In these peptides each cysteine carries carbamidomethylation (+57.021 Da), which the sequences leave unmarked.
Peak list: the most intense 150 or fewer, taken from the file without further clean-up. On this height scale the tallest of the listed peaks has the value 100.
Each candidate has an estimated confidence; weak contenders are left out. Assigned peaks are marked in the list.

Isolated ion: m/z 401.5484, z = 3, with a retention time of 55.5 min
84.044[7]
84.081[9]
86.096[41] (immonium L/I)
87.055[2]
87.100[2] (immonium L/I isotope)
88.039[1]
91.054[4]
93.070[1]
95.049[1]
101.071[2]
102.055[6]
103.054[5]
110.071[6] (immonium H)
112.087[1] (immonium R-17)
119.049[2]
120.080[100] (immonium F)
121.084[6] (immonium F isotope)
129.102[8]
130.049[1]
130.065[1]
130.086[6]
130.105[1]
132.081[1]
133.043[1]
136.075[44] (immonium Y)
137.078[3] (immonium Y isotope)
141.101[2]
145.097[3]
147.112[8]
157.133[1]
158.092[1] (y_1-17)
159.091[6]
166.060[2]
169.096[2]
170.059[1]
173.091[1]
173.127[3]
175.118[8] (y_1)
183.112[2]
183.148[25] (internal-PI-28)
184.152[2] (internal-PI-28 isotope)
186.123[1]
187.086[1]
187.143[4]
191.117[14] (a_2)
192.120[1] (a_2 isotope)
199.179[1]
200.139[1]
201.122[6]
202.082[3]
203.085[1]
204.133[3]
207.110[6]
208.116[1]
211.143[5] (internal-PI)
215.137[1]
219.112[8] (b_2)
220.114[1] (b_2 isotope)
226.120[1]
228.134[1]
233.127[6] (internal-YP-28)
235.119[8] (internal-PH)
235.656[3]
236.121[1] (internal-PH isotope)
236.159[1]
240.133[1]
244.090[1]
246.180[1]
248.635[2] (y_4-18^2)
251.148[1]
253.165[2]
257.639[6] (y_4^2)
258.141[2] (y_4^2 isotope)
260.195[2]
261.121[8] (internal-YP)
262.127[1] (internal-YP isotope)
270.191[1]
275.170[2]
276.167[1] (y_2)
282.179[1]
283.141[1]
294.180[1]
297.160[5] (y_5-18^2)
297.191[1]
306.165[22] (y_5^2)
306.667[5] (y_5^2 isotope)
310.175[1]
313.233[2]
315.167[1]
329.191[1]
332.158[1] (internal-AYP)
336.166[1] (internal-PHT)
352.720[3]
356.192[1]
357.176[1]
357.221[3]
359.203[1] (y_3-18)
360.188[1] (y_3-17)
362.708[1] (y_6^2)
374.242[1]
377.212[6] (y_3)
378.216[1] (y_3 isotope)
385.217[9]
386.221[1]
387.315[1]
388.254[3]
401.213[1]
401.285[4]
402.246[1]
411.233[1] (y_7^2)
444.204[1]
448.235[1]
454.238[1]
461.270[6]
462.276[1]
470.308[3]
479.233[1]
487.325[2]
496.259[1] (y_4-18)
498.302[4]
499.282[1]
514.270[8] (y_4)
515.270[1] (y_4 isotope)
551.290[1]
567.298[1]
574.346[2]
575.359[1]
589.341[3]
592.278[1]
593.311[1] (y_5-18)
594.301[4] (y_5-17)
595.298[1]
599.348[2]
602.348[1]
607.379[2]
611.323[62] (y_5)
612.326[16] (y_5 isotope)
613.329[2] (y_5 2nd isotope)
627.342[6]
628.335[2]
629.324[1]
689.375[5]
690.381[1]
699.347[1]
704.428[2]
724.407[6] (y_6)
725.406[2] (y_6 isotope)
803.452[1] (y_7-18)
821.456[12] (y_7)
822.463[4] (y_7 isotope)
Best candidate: FAYPIPHTTR
Reliability: 99%
PTMs: none | Calculated mass: 1201.6244 Da | Error: -0.8 ppm | Matched intensity: 68% | Bonds covered: 8 of 9 | Protein's organism: Mytilus edulis | Precursor neutral mass: 1201.623 Da

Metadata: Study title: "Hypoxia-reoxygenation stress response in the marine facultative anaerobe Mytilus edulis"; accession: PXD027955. The origin of the sample is Mytilus edulis. Sample conditions: material: digestive gland mitochondria; extract: phosphoprotein enrichment; treatment: normoxic control. Proteolysis: trypsin. What were the spectra measured on? Q Exactive.